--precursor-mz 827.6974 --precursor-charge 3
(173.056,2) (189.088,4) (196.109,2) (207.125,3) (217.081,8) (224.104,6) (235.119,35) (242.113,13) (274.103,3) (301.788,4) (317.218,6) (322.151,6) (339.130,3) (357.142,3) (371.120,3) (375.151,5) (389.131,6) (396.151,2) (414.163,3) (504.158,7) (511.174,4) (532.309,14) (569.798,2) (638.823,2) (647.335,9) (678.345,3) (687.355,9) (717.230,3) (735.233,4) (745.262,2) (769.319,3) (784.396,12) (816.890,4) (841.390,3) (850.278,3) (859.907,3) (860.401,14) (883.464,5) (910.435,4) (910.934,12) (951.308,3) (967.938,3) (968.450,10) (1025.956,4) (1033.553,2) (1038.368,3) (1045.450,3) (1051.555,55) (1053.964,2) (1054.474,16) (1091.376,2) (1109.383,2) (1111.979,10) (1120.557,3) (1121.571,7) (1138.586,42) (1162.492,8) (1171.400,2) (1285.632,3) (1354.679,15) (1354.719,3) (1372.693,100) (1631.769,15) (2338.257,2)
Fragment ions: {"317.218": "y3 +GLK", "532.309": "y5 +SQ", "647.335": "y6 +D", "784.396": "y7 +H", "883.464": "y8 +V", "1051.555": "y10 +PA", "1138.586": "y11 +S", "569.798": "y11(2+)", "1372.693": "y13 +PH", "1631.769": "y16 +GSD", "859.907": "y17(2+) +S", "910.435": "y18(2+) +T", "967.938": "y19(2+) +D", "1053.964": "y21(2+) +GD", "375.151": "b4", "1109.383": "b12", "1033.553": "y10-H2O", "1121.571": "y11-NH3", "1354.679": "y13-H2O", "678.345": "y13-NH3(2+)", "1045.450": "y21-NH3(2+)", "242.113": "b3-H2O", "357.142": "b4-H2O", "414.163": "b5-H2O", "745.262": "b8-H2O", "1091.376": "b12-H2O", "173.056": "int DG", "189.088": "int TS", "207.125": "int PH-CO", "217.081": "int TD", "235.119": "int PH", "274.103": "int TDG", "322.151": "int PHS", "389.131": "int TDGD"}
Leading candidate: GTTDGDDTSGSDPHSPAVHDSQGLK
Posterior probability: 99%
Alternative assignments: nothing close
Mods: none
Theoretical neutral mass: 2480.0688 Da
Share of listed intensity explained: 72%

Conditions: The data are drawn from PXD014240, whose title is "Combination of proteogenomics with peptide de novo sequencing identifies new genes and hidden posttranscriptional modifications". Species: Sordaria macrospora. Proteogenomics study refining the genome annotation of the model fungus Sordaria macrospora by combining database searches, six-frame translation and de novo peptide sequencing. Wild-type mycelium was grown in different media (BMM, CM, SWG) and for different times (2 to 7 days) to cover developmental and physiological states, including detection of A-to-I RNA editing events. The sample: strain: R19027 (wild type); genotype: wild type; genome: PRJNA391581; material: mycelium; time: 7 days; medium: BMM liquid medium; method: trypsin digestion, pH 8. For digestion, trypsin was used.